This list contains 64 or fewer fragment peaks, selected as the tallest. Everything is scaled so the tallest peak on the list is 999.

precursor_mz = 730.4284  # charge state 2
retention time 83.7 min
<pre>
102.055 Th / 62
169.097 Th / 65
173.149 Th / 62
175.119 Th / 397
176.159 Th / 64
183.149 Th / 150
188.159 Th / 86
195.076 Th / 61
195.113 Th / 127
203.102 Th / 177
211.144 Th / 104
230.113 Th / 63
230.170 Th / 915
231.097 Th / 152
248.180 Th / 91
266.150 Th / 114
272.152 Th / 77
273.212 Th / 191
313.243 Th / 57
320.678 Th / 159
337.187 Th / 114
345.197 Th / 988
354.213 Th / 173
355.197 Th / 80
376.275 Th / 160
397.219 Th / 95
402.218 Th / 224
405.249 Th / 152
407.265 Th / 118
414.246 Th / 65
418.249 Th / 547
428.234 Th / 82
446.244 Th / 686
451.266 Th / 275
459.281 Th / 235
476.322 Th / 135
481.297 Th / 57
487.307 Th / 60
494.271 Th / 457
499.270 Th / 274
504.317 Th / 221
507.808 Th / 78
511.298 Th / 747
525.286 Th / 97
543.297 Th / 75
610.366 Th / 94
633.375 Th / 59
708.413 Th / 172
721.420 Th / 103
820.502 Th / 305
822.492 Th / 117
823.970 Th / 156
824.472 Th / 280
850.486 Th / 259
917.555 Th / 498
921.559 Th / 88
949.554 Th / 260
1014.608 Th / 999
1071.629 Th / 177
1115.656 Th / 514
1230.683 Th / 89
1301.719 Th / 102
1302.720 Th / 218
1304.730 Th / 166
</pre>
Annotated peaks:
m/z 175.119: y1
m/z 414.246: y4
m/z 511.298: y5
m/z 610.366: y6
m/z 820.502: y8
m/z 917.555: y9
m/z 459.281: y9^2
m/z 1014.608: y10
m/z 507.808: y10^2
m/z 1115.656: y11
m/z 345.197: b1
m/z 446.244: b2
m/z 543.297: b3
m/z 850.486: b6
m/z 949.554: b7
m/z 397.219: y4-17
m/z 494.271: y5-17
m/z 428.234: b2-18
m/z 525.286: b3-18
m/z 418.249: a2
m/z 822.492: a6
m/z 921.559: a7
m/z 721.420: p-18^2
m/z 169.097: internal PA
m/z 183.149: internal PL-28
m/z 195.113: internal PP
m/z 211.144: internal PL
m/z 266.150: internal PPA
m/z 337.187: internal PPAA
m/z 405.249: internal PPPL
m/z 407.265: internal PPLV
m/z 504.317: internal PPPLV
m/z 230.170: cleaved tag
Ranking:
- [TMT6plex]-DTPPPLVPPAAR (0.99)
Formula: C64[13C]4H111N16[15N]O18 | Calculated monoisotopic mass: 1458.8398 Da | Error: +1.7 ppm | Intensity explained: 70% | Cleavages seen: 8 of 11 | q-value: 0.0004 | Protein's organism: Mus musculus | Precursor neutral mass: 1458.842 Da | Order not fixed by the main ion series: P5-L6, P9-A11

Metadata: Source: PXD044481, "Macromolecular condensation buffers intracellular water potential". Sample organism: Mus musculus. Conditions of this sample: material: primary lung fibroblasts; tmt channels: control, hypoosmotic, hyperosmotic, low temperature, high temperature (duplicates) mixed in one run. Protein cleavage by trypsin. Instrument: Q Exactive; fragmentation: HCD.